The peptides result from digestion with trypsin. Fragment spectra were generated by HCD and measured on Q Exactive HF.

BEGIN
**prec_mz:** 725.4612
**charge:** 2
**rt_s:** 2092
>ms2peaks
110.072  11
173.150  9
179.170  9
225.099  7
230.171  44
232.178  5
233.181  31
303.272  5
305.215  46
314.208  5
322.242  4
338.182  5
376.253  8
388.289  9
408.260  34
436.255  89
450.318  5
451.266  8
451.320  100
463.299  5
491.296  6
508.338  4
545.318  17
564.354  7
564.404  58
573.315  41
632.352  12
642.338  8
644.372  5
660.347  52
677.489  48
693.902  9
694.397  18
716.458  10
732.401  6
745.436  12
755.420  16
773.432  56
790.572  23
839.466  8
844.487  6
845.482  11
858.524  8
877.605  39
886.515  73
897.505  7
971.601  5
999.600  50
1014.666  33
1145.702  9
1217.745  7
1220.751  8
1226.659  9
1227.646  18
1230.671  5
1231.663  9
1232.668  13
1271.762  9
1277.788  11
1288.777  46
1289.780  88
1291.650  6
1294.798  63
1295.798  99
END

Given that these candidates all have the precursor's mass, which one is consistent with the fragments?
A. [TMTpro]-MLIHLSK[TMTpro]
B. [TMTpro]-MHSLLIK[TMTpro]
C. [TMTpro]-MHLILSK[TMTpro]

Selected: B, [TMTpro]-MHSLLIK[TMTpro]. Ion types: b and y; matched: 4 for A, 12 for B and 6 for C.

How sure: 99%
Assigned peaks:
451.32	y1
436.26	b1
886.52	b5
564.40	y2
773.43	b4
660.35	b3
999.60	b6
677.49	y3
305.22	intact tag
573.32	b2
877.61	y5
408.26	a1
1014.67	y6
790.57	y4
545.32	a2
755.42	b4-H2O
745.44	a4
632.35	a3
110.07	imm H
716.46	parent-H2O²⁺
858.52	a5
451.27	internal-HSLL
642.34	b3-H2O
225.10	internal-HS
491.30	b6-H2O²⁺
338.18	internal-HSL
971.60	a6
314.21	internal-SLL